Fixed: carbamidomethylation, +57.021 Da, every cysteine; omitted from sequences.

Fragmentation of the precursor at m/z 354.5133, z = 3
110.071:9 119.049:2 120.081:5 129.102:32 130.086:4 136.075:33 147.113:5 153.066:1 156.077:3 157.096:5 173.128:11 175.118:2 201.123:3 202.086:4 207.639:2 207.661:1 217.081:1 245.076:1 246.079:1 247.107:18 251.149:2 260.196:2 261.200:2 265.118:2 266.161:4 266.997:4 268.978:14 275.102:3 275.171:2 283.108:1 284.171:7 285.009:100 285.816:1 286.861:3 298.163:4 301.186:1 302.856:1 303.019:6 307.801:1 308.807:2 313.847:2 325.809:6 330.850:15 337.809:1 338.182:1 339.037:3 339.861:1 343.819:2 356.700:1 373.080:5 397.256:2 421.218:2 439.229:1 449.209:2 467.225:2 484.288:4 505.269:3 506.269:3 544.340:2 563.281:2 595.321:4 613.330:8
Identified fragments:
y1 +K: 147.113
y2 +H: 284.171
y3 +L: 397.256
y4 +S: 484.288
y5 +E: 613.330
y6^2 +V: 356.700
b4: 449.209
y1-18: 129.102
y1-17: 130.086
y2-18: 266.161
y5-18: 595.321
y5-18^2: 298.163
b2-18: 275.102
a2: 265.118
int(SLH): 338.182
int(ESLH): 467.225
Imm-H: 110.071
Imm-Y: 136.075
Candidate: EYGVESLHK
Chance of being right: 99%
Alternatives: nothing close
Calculated monoisotopic mass: 1060.5189 Da | Error: -0.8 ppm | Share of listed intensity explained: 34% | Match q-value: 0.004

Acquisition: Protein cleavage by trypsin. Acquisition details: instrument Q Exactive, fragmentation HCD.